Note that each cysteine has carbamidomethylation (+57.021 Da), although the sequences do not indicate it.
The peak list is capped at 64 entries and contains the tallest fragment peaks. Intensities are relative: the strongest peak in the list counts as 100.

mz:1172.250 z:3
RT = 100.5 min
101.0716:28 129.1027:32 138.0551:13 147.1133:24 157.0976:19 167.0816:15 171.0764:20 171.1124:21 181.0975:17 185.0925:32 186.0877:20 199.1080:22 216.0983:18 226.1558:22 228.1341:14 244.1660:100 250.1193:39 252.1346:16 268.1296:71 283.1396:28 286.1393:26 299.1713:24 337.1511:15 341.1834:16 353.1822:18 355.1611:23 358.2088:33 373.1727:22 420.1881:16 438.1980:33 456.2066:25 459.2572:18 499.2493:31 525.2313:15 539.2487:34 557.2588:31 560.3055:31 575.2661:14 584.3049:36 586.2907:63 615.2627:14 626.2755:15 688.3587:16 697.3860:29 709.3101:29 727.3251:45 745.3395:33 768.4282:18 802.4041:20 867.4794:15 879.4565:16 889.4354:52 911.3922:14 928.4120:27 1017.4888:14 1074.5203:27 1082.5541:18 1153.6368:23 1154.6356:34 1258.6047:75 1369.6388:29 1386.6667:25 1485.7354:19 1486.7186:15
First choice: STPSTSTTPTATQPTSLGQLAVQSPGQSNQTTNPK as its M+1 isotope, highly likely, 90%
Modified residues: none; Theoretical neutral mass: 3512.7231 Da; Matched intensity: 69%; Backbone bonds with an ion: 16 of 34
Fragment annotation:
m/z 244.1660: y2+
m/z 1258.6047: y12+
m/z 268.1296: b3-H2O+
m/z 586.2907: y11++
m/z 889.4354: y8+
m/z 584.3049: int PTSLGQ
m/z 745.3395: b8-H2O+
m/z 358.2088: y3+
m/z 129.1027: y1-H2O+
m/z 185.0925: int PS
m/z 499.2493: int PTATQ
m/z 560.3055: y5+
m/z 1369.6388: y13-NH3+
m/z 101.0716: Q immonium
m/z 283.1396: int PGQ
m/z 1074.5203: y10+
m/z 286.1393: b3+
m/z 1386.6667: y13+
m/z 456.2066: b5-H2O+
m/z 299.1713: int LGQ
m/z 147.1133: y1+
m/z 355.1611: b4-H2O+
m/z 226.1558: y2-H2O+
m/z 373.1727: b4+
m/z 199.1080: int TP
m/z 171.1124: int LG
m/z 186.0877: int GQ
m/z 171.0764: b2-H2O+
m/z 802.4041: y7+
m/z 1485.7354: y14+
m/z 157.0976: int PS-CO
m/z 459.2572: y4+
m/z 216.0983: int QS
m/z 181.0975: int TP-H2O
m/z 688.3587: y6+
m/z 341.1834: y3-NH3+
m/z 167.0816: int PS-H2O
m/z 1017.4888: y9+
m/z 228.1341: int VQ
m/z 575.2661: int PSTSTT

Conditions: The biological source of the sample is Homo sapiens. Conditions of this sample: material: peripheral blood mononuclear cells; treatment: inflammatory stimulation; extract: nuclear proteins; method: Q Exactive LC-MS/MS. Digestion enzyme: trypsin. Ion dissociation was performed by HCD.